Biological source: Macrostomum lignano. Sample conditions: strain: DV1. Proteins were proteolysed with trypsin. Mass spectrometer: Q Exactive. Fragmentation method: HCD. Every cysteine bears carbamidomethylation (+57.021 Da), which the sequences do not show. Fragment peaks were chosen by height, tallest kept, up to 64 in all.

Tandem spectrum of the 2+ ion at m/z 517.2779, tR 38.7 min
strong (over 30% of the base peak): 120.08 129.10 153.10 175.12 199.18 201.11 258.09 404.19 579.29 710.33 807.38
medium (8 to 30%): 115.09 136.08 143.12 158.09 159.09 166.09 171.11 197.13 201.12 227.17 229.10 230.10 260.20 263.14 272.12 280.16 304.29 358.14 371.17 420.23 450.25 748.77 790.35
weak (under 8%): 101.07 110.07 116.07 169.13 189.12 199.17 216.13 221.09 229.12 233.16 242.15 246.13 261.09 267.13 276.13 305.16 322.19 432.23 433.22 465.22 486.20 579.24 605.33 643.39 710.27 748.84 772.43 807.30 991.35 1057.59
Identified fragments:
  175.12 y1
  322.19 y2
  450.25 y3
  579.29 y4
  710.33 y5
  807.38 y6
  404.19 y6^2+
  227.17 b2
  158.09 y1-NH3
  305.16 y2-NH3
  432.23 y3-H2O
  433.22 y3-NH3
  790.35 y6-NH3
  199.18 a2
  201.11 internal PM-CO
  229.10 internal PM
  261.09 internal ME
  276.13 internal QF
  358.14 internal PME
  486.20 internal PMEQ
  101.07 Q immonium
  120.08 F immonium
Call: LLPMEQFR
Confidence: secure
Mods: none | Chemical formula: C47H76N12O12S | Monoisotopic mass: 1032.5426 Da | Precursor mass error: -1.3 ppm | Share of listed intensity explained: 57% | Cleavages seen: 6 of 7 | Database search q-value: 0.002 | Residues whose order the peaks leave open: none